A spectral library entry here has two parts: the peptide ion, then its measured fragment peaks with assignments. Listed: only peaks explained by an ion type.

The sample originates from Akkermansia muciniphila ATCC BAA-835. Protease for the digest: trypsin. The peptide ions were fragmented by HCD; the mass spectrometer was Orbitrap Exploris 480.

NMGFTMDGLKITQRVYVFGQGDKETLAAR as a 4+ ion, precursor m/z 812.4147
104.053 10% "M immonium" / 120.081 13% "F immonium" / 175.119 9% "y1" / 218.096 53% "a2" / 229.065 5% "b2-NH3" / 246.091 48% "b2" / 303.112 28% "b3" / 306.146 6% "int. GFT" / 394.736 6% "y7²⁺" / 531.326 9% "y5"
646.832 6% "y12²⁺" / 660.369 13% "y6" / 751.148 14% "y27⁴⁺" / 751.396 24% "y27⁴⁺ isotope" / 751.644 17% "y27⁴⁺ 2nd isotope" / 760.751 10% "y20³⁺" / 783.906 9% "y28⁴⁺" / 784.153 21% "y28⁴⁺ isotope" / 784.404 21% "y28⁴⁺ 2nd isotope" / 788.472 10% "y7"
807.920 6% "parent-H2O⁴⁺" / 808.158 17% "parent-NH3⁴⁺" / 808.408 20% "parent-NH3⁴⁺ isotope" / 817.462 30% "y22³⁺" / 855.800 23% "y23³⁺" / 899.473 29% "y24³⁺" / 933.158 66% "y25³⁺" / 960.519 8% "y9" / 982.182 21% "y26³⁺" / 1001.189 100% "y27³⁺"
1020.043 11% "y18²⁺" / 1076.587 15% "y19²⁺" / 1140.632 12% "y20²⁺" / 1145.595 7% "y11" / 1225.681 7% "y22²⁺" / 1283.202 7% "y23²⁺" / 1292.664 7% "y12"
ID confidence: very strong, 99%

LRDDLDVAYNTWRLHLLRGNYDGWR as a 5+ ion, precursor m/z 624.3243
110.071 3% "H immonium" / 136.076 30% "Y immonium" / 143.118 5% "int. VA-CO" / 159.092 2% "W immonium" / 171.113 3% "int. VA" / 175.119 5% "y1" / 250.628 3% "b4²⁺" / 364.682 10% "b6²⁺" / 414.214 3% "b7²⁺" / 418.220 19% "y3"
500.247 22% "b4" / 568.781 3% "y9²⁺" / 613.330 12% "b5" / 614.662 8% "y14³⁺" / 648.344 17% "y15³⁺" / 686.359 54% "y16³⁺" / 728.357 87% "b6" / 740.711 94% "y17³⁺" / 750.399 3% "y12²⁺" / 764.392 100% "y18³⁺"
797.419 18% "y19³⁺" / 827.426 25% "b7" / 835.762 10% "y20³⁺" / 870.464 3% "a8" / 898.462 19% "b8"
ID confidence: very strong, 99%